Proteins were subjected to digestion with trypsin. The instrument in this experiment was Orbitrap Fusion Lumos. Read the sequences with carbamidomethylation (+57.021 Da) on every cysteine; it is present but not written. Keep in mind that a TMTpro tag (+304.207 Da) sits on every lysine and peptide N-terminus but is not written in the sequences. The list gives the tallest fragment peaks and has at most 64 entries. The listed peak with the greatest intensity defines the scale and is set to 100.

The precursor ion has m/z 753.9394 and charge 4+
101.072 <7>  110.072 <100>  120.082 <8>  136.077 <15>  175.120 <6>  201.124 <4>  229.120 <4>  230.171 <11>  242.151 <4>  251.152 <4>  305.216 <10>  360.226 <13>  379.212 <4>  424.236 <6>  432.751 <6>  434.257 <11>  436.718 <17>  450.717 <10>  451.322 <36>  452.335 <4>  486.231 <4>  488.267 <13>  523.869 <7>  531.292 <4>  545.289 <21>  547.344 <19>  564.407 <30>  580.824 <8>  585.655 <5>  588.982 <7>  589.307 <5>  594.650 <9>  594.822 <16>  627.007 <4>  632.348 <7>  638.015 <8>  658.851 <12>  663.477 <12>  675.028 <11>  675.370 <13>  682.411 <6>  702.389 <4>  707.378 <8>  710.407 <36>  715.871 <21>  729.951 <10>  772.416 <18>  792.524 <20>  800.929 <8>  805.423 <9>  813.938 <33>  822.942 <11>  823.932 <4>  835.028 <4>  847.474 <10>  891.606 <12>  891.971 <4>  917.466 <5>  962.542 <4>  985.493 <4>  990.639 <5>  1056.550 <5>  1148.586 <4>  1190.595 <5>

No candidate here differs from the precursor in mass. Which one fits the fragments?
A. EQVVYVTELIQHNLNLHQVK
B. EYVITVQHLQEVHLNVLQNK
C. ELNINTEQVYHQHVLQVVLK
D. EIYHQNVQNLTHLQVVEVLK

It is D, EIYHQNVQNLTHLQVVEVLK. The matched b and y ions number 2 for A, 3 for B, 5 for C and 19 for D.

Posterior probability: 99%
Matched peaks:
110.072  imm H
451.322  y1+
710.407  b3+
813.938  b11-H2O++
564.407  y2+
545.289  b6++
715.871  b9++
792.524  y4+
547.344  b2+
772.416  b10++
594.822  b7++
136.077  imm Y
488.267  b5++
663.477  y3+
658.851  b8++
675.028  b14+++
822.942  b11++
434.257  b1+
847.474  b4+
305.216  tag ion
594.650  b12+++
101.072  imm Q
632.348  b13+++
424.236  b4++
682.411  a3+
379.212  int(HLQ)
251.152  int(HL)
229.120  int(VE)
201.124  int(VE-CO)
242.151  int(LQ)